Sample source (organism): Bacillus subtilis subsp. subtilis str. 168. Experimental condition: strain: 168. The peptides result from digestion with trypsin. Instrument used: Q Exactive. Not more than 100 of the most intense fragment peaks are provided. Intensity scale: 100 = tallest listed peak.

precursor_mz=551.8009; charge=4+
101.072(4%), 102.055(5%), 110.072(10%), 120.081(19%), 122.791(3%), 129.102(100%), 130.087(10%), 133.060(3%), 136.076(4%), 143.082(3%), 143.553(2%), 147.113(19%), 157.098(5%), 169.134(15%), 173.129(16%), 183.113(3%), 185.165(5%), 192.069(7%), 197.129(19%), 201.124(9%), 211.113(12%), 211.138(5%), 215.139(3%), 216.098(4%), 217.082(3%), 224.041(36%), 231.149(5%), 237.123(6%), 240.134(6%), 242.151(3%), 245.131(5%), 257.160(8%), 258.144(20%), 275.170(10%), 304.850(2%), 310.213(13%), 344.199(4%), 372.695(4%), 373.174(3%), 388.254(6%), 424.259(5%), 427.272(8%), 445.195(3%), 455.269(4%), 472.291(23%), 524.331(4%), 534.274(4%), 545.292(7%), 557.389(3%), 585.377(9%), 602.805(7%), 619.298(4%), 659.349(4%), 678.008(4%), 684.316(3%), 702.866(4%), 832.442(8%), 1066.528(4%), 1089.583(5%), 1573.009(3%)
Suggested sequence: none found